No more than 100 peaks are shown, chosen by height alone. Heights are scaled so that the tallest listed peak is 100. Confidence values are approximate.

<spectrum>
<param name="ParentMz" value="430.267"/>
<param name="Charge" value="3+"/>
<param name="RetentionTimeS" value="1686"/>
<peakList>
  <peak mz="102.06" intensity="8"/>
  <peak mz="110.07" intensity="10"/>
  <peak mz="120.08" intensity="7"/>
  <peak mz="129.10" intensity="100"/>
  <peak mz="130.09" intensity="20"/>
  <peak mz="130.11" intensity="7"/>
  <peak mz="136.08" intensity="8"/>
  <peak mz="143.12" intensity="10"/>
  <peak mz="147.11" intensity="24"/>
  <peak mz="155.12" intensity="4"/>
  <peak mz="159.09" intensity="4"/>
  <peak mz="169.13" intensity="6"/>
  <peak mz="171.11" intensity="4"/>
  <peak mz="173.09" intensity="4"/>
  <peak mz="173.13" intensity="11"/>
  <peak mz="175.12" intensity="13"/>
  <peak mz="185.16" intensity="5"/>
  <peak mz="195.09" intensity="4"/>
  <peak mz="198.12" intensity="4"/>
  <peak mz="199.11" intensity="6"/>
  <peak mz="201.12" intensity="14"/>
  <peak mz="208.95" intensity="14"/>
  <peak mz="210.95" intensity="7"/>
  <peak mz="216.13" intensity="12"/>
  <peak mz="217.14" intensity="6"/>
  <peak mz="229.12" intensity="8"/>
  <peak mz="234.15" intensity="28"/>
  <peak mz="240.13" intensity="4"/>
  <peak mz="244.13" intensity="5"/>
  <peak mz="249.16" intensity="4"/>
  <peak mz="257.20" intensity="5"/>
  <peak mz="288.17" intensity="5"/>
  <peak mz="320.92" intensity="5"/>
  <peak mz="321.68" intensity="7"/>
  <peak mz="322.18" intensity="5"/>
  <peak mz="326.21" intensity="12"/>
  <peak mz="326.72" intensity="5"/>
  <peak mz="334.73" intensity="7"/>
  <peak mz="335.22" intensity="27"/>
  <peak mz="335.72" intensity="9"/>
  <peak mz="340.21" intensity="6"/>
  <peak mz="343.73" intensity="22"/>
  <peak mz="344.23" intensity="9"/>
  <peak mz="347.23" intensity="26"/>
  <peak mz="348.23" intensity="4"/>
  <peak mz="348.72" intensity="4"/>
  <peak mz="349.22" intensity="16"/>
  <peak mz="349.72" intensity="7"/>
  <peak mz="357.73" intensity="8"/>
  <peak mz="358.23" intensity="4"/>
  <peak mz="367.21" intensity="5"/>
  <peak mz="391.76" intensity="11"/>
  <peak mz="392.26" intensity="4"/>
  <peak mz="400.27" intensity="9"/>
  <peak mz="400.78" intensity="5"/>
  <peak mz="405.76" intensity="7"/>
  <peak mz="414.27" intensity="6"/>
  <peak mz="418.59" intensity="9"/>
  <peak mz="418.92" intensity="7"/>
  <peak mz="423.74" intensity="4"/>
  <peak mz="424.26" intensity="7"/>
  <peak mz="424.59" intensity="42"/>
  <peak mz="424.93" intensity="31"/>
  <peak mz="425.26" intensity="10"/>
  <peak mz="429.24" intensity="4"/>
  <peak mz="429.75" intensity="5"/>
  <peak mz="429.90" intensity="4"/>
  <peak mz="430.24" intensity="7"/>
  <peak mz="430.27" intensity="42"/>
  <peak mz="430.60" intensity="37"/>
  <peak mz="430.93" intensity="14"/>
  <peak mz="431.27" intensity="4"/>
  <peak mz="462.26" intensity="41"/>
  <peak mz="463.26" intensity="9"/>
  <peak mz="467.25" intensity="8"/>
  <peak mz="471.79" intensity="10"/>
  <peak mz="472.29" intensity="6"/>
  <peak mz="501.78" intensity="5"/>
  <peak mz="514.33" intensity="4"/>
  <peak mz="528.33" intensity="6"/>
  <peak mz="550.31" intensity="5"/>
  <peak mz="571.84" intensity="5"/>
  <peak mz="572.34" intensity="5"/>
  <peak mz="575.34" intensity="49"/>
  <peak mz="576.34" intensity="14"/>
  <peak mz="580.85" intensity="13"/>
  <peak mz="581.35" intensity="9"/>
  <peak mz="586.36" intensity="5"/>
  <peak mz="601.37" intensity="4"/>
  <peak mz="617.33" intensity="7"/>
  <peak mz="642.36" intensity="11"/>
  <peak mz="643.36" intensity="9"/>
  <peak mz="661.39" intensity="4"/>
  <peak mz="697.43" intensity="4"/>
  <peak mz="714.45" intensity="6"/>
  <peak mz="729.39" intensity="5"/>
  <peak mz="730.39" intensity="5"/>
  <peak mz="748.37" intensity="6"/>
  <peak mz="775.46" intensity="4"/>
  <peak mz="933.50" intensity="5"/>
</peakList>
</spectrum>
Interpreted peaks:
* 102.06 = E immonium
* 129.10 = b2++
* 130.09 = y1-NH3+
* 147.11 = y1+
* 173.13 = int. SI-CO
* 201.12 = int. SI
* 216.13 = y2-H2O+
* 229.12 = int. LD
* 234.15 = y2+
* 249.16 = b4-NH3++
* 257.20 = b2+
* 288.17 = y5++
* 347.23 = y3+
* 348.23 = y3+ iso1
* 348.72 = b6-H2O++
* 349.22 = b6-NH3++
* 349.72 = b6-NH3++ iso1
* 357.73 = b6++
* 358.23 = b6++ iso1
* 405.76 = b7-NH3++
* 414.27 = b7++
* 424.26 = p-H2O+++
* 424.59 = p-NH3+++
* 424.93 = p-NH3+++ iso1
* 425.26 = p-NH3+++ iso2
* 430.27 = p+++
* 430.60 = p+++ iso1
* 430.93 = p+++ iso2
* 431.27 = p+++ iso3
* 462.26 = y4+
* 463.26 = y4+ iso1
* 471.79 = b8++
* 472.29 = b8++ iso1
* 514.33 = b4+
* 528.33 = b9++
* 571.84 = b10++
* 572.34 = b10++ iso1
* 575.34 = y5+
* 576.34 = y5+ iso1
* 580.85 = y10++
* 581.35 = y10++ iso1
* 601.37 = b5+
* 697.43 = b6-NH3+
* 714.45 = b6+
* 775.46 = y7+
ID: KKKESILDLSK, probability 0.99
Modifications: none
Formula: C57H105N15O18
Monoisotopic mass: 1287.7762 Da
Taxon: Homo sapiens
Neutral mass: 1287.779 Da
Residues whose order the peaks leave open: K3-E4

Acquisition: The origin of the sample is Homo sapiens. Sample details: strain: K562; material: cytoplasmic fraction; extract: total protein; method: nanoLC-MS/MS Q Exactive Plus, data-dependent; fraction: unfractionated. Enzymatic digestion was performed using trypsin. MS/MS fragmentation: HCD.